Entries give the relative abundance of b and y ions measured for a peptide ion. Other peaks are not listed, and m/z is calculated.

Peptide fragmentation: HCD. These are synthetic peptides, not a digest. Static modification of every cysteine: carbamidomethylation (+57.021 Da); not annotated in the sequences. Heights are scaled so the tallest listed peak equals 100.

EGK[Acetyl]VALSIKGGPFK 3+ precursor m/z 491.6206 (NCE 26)
147.113 3 y1
317.190 2 y6^2+
357.177 4 b3
373.732 2 y7^2+
417.248 16 y8^2+
473.790 21 y9^2+
505.277 8 y5
509.308 100 y10^2+
558.842 55 y11^2+
633.372 6 y6
643.895 4 y12^2+
672.406 4 y13^2+
746.456 3 y7
833.488 10 y8
946.572 3 y9
1017.609 1 y10

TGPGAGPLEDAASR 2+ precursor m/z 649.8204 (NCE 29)
159.076 2 b2
175.119 2 y1
262.151 2 y2
313.151 4 b4
333.188 2 y3
384.188 10 b5
404.225 8 y4
429.719 2 y8^2+
441.209 3 b6
458.230 2 y9^2+
519.252 6 y5
570.786 100 y12^2+
599.297 16 y13^2+
648.295 6 y6
761.379 2 y7
858.432 35 y8
915.453 57 y9
986.490 12 y10
1043.512 14 y11
1140.564 2 y12

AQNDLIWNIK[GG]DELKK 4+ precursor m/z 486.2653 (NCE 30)
147.113 13 y1
200.103 19 b2
275.208 6 y2
314.146 3 b3
388.292 5 y3
429.173 36 b4
429.907 4 y9^3+
437.753 8 y6^2+
467.601 2 y10^3+
494.295 21 y7^2+
517.334 6 y4
542.257 37 b5
551.317 48 y8^2+
632.361 12 y5
644.356 100 y9^2+
655.341 9 b6
700.898 20 y10^2+
757.440 2 y11^2+
874.499 21 y6
987.583 12 y7
1101.626 9 y8

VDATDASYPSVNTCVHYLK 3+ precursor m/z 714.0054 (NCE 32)
147.113 13 y1
215.103 100 b2
260.197 13 y2
286.140 27 b3
387.187 4 b4
423.260 15 y3
460.737 2 y7^2+
517.758 3 y8^2+
560.319 28 y4
567.292 5 y9^2+
610.808 6 y10^2+
659.335 94 y11^2+
740.866 21 y12^2+
784.382 4 y13^2+
819.418 14 y6
819.901 4 y14^2+
823.347 3 b8
877.414 3 y15^2+
920.466 18 y7
927.938 2 y16^2+
963.457 2 y17^2+
1007.432 2 b10
1034.509 40 y8
1133.577 15 y9
1220.609 21 y10
1317.662 100 y11
1480.725 5 y12
1567.757 6 y13
1854.869 1 y16

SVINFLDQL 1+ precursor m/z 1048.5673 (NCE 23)
187.108 3 b2
260.160 7 y2
300.192 4 b3
414.235 21 b4
488.271 21 y4
561.303 100 b5
635.340 39 y5
674.387 69 b6
749.383 48 y6
789.414 75 b7
862.467 33 y7
917.473 76 b8

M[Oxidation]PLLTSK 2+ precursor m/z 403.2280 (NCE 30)
147.113 55 y1
234.145 57 y2
245.095 20 b2
329.710 42 y6^2+
335.193 77 y3
358.180 21 b3
448.277 100 y4
471.264 9 b4
561.361 56 y5
658.413 80 y6

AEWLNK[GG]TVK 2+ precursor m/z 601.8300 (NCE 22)
147.113 41 y1
201.087 20 b2
246.181 3 y2
347.229 6 y3
387.166 24 b3
500.250 10 b4
501.790 100 y7^2+
528.777 2 b8^2+
566.311 8 y8^2+
589.367 7 y4
614.293 2 b5
703.410 32 y5
816.494 22 y6
856.431 4 b6
1002.573 22 y7
1056.547 18 b8

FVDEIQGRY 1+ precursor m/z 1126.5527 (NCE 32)
247.144 6 b2
338.182 3 y2
362.171 14 b3
395.204 7 y3
491.214 35 b4
523.262 7 y4
604.298 10 b5
636.346 28 y5
732.356 4 b6
765.389 100 y6
789.378 2 b7
880.416 7 y7
945.479 18 b8
979.484 2 y8

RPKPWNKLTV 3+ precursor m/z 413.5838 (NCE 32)
118.086 75 y1
219.134 73 y2
240.158 15 b4^2+
254.161 100 b2
333.198 23 b5^2+
382.256 94 b3
390.219 10 b6^2+
454.267 92 b7^2+
460.313 7 y4
479.309 5 b4
493.295 27 y8^2+
510.809 73 b8^2+
561.333 23 b9^2+
574.356 10 y5
665.388 14 b5
760.435 9 y6
779.431 51 b6
857.488 7 y7
907.526 15 b7
1020.610 5 b8